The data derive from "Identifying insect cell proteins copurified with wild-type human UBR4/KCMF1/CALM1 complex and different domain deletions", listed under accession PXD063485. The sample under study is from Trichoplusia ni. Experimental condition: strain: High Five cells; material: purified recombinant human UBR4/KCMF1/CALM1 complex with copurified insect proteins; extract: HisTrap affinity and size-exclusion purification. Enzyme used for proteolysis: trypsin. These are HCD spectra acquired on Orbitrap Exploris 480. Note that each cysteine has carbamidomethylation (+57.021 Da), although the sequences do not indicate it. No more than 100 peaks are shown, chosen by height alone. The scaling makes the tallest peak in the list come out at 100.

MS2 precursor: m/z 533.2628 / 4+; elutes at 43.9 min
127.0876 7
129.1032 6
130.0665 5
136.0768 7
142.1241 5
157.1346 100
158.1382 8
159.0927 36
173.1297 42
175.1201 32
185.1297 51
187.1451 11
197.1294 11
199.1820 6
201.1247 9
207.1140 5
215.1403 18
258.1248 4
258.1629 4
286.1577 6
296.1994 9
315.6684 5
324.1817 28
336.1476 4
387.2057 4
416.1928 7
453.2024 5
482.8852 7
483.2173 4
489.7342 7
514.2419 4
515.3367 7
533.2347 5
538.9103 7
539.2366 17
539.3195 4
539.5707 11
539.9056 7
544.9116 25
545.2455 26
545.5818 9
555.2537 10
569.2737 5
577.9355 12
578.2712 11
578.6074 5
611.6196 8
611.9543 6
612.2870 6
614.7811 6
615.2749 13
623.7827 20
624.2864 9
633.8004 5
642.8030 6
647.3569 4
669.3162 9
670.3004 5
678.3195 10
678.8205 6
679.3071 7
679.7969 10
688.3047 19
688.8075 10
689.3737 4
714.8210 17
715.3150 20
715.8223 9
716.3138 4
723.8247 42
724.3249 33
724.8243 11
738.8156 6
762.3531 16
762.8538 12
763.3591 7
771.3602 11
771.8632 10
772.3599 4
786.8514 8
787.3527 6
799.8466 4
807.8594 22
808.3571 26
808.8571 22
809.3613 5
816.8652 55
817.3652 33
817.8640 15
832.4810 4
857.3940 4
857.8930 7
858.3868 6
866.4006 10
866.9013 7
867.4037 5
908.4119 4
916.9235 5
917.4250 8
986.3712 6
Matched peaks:
y1: 175.1201
y4: 647.3569
y4 2+: 324.1817
y7 2+: 489.7342
y8 2+: 555.2537
y9 2+: 623.7827
y9 3+: 416.1928
y10 2+: 688.3047
y11 2+: 723.8247
y11 3+: 482.8852
y12 2+: 816.8652
y12 3+: 544.9116
y13 2+: 866.4006
y13 3+: 577.9355
y14 2+: 916.9235
y14 3+: 611.6196
b2: 185.1297
y4-NH3 2+: 315.6684
y9-H2O 2+: 614.7811
y9-NH3 2+: 615.2749
y10-H2O 2+: 679.3071
y10-NH3 2+: 679.7969
y11-H2O 2+: 714.8210
y11-NH3 2+: 715.3150
y12-H2O 2+: 807.8594
y12-NH3 2+: 808.3571
y13-H2O 2+: 857.3940
y13-NH3 2+: 857.8930
y14-NH3 2+: 908.4119
a2: 157.1346
internal TV-CO: 173.1297
internal LT-CO: 187.1451
internal LT-H2O: 197.1294
internal TV: 201.1247
internal LT: 215.1403
internal WA: 258.1248
internal VW-CO: 258.1629
internal VW: 286.1577
internal TVW: 387.2057
Imm-W: 159.0927
a2 M+1: 158.1382
y11 3+ M+1: 483.2173
y12 3+ M+1: 545.2455
y12 3+ M+2: 545.5818
y13 3+ M+1: 578.2712
y13 3+ M+2: 578.6074
y14 3+ M+1: 611.9543
y14 3+ M+2: 612.2870
y9 2+ M+1: 624.2864
y10 2+ M+1: 688.8075
y11-NH3 2+ M+1: 715.8223
y11 2+ M+1: 724.3249
y11 2+ M+2: 724.8243
y12-NH3 2+ M+1: 808.8571
y12-NH3 2+ M+2: 809.3613
y12 2+ M+1: 817.3652
y12 2+ M+2: 817.8640
y13-NH3 2+ M+1: 858.3868
y13 2+ M+1: 866.9013
y13 2+ M+2: 867.4037
y14 2+ M+1: 917.4250
Likeliest peptide: ALLTVWAEHMSEDCRRR
How sure: 0.99
Monoisotopic mass: 2129.0259 Da; Mass error: -1.8 ppm; Intensity explained: 78%; Bond coverage: 11 of 16; Protein match: 60S ribosomal protein L3 (LOC113506956, A0A7E5WYP5); Residues: 101-117